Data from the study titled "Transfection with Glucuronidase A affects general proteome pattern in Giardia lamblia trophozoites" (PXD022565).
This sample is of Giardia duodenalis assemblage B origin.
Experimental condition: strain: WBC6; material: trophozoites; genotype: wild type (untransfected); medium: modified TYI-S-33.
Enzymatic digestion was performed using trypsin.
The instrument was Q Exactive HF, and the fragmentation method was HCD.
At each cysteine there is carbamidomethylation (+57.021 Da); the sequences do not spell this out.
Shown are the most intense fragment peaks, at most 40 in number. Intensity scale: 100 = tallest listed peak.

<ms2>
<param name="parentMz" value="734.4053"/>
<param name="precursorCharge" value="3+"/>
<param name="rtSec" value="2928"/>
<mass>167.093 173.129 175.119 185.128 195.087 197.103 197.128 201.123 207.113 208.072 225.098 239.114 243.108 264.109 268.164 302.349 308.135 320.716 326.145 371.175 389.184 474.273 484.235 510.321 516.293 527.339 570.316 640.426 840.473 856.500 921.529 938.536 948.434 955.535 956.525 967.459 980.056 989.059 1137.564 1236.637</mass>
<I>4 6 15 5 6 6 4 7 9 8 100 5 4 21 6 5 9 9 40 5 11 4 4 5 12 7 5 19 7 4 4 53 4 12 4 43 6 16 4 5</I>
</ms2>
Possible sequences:
#1 SHTPVAIQALLDEADIPVRR, probable, 90%
Calculated monoisotopic mass: 2200.1964 Da; Error: -1.1 ppm; Share of listed intensity explained: 63%; Bonds covered: 7 of 19; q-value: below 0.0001; Precursor neutral mass: 2200.194 Da
Annotation:
- 225.10: b2
- 938.54: y17++
- 326.15: b3
- 640.43: y5
- 989.06: y18++
- 175.12: y1
- 955.54: y8
- 308.14: b3-H2O
- 320.72: y5++
- 840.47: y15++
- 527.34: y4
- 980.06: y18-H2O++
- 268.16: internal-PVA
- 197.10: a2
- 239.11: internal-HT
- 185.13: internal-AI
- 197.13: internal-PV